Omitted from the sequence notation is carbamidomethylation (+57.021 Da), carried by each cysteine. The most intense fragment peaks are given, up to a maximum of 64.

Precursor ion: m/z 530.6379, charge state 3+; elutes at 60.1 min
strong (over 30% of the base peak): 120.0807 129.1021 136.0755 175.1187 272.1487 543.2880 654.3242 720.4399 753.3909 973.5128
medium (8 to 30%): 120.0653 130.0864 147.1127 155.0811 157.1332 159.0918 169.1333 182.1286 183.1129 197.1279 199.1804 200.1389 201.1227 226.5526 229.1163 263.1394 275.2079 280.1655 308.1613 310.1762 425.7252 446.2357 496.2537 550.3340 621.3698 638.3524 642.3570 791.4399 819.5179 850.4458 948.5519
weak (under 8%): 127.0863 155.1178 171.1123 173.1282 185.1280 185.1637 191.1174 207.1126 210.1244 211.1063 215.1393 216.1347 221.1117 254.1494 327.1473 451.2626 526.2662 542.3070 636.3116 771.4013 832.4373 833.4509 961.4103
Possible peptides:
* LLSHVAVVEVPGVN(deam)R (0.95)
Modifications: deamidation on N14; Chemical formula: C71H120N20O21; Mass error: -1.1 ppm; Intensity explained: 33%; Bond coverage: 9 of 14; Observed mass: 1588.892 Da
Assignments: 175.1187 y1+; 199.1804 a2+; 254.1494 int. VPG; 272.1487 y5++; 446.2357 y4+; 451.2626 b4+; 526.2662 y5-NH3+; 543.2880 y5+; 550.3340 b5+; 621.3698 b6+; 642.3570 y6+; 720.4399 b7+; 753.3909 y7-H2O+; 771.4013 y7+; 948.5519 b9+

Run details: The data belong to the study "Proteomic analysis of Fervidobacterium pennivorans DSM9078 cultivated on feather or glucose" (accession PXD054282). Origin (species): Fervidobacterium pennivorans DSM 9078. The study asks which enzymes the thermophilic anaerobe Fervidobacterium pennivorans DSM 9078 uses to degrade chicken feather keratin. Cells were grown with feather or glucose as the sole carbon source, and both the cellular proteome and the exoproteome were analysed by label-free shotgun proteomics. Conditions of this sample: strain: DSM 9078; genome: CP003260. Cleaved with trypsin. Mass spectrometer used: Orbitrap Exploris 480.